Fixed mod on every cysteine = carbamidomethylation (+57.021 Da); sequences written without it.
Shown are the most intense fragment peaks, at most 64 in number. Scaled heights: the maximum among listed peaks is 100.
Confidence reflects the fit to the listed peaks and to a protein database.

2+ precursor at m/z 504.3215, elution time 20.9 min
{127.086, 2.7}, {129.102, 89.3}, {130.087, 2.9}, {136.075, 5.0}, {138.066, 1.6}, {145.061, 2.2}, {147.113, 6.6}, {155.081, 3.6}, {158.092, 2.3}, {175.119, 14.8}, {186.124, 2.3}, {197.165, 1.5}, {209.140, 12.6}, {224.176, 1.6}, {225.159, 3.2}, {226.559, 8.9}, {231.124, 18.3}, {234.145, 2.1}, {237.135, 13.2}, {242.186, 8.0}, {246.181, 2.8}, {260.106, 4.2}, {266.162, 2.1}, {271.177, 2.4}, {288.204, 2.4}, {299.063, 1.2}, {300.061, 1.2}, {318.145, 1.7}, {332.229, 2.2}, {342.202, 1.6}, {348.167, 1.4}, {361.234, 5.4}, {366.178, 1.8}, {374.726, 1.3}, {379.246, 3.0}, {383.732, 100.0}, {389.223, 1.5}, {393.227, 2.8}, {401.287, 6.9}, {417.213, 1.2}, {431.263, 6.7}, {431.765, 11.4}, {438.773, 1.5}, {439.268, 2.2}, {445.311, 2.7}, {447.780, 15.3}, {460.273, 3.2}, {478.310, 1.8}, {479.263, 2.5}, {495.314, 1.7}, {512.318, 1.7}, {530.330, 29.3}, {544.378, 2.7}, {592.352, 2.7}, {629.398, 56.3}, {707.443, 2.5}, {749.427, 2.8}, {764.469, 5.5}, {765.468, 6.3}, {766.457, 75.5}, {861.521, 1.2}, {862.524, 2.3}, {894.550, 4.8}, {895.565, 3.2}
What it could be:
1. IKHVEIIR, probability 99%
PTMs: none
Formula: C46H82N14O11
Mass error: -0.3 ppm
Matched intensity: 64%
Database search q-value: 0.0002
From protein: L-lysine 2,3-aminomutase (Ferpe_0541, H9UAY6)
Order taken from the database: none
Matched peaks: y6++ (383.732) | y6 (766.457) | y5 (629.398) | y4 (530.330) | y7++ (447.780) | y1 (175.119) | internal HV (237.135) | internal HV-CO (209.140) | b2 (242.186) | y3 (401.287) | b3-H2O (361.234) | y7 (894.550) | b2-NH3 (225.159) | b3 (379.246) | y6-NH3 (749.427) | internal HVEI (479.263) | y2-NH3 (271.177) | y2 (288.204) | y1-NH3 (158.092) | y7-NH3++ (439.268) | internal KH (266.162) | internal HVE (366.178) | b4 (478.310) | y4-H2O (512.318) | prec-H2O++ (495.314) | b2-H2O (224.176) | internal VEI (342.202) | y7-H2O++ (438.773) | internal HVE-H2O (348.167) | y6-H2O++ (374.726)
Probable second peptide in the scan: SGPGYVIGKK, charge 2, m/z 503.29; its peaks: b2 (145.061) | y1 (147.113) | y3 (332.229) | y4 (445.311) | y5 (544.378) | y6 (707.443) | y7 (764.469) | y8 (861.521)

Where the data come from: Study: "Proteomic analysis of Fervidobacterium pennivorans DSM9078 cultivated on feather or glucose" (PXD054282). The sample was sourced from Fervidobacterium pennivorans DSM 9078. Conditions of this sample: strain: DSM 9078; genome: CP003260. Protease for the digest: trypsin. The mass spectrometer was Orbitrap Exploris 480.